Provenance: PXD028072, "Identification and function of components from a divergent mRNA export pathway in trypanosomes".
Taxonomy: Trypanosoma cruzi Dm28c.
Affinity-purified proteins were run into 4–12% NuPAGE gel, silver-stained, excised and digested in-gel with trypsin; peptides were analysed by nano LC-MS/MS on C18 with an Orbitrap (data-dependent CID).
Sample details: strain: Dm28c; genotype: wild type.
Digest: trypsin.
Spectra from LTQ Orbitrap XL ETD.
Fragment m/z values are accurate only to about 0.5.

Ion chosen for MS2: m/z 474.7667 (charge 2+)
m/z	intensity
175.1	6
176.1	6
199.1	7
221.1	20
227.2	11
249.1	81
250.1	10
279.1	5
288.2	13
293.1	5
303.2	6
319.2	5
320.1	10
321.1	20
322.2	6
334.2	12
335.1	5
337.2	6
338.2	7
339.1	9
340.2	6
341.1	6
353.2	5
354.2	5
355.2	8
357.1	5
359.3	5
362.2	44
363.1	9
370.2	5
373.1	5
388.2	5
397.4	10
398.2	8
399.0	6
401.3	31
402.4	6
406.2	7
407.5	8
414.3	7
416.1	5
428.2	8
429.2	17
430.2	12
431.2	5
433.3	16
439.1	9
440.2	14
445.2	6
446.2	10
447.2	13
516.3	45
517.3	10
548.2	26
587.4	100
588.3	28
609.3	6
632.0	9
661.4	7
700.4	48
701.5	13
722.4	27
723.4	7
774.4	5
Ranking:
#1 (pyro)-QHIADLIR | 99%
Molecular formula: C42H69N13O12; Precursor error: -0.0 ppm; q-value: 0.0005; Precursor neutral mass: 947.519 Da
Annotation:
175.1: y1
288.2: y2
401.3: y3
516.3: y4
587.4: y5
700.4: y6
249.1: b2
362.2: b3
433.3: b4
548.2: b5
661.4: b6
774.4: b7
416.1: b4-NH3
221.1: a2
334.2: a3
363.1: b3 13C
402.4: y3 13C
517.3: y4 13C
588.3: y5 13C
701.5: y6 13C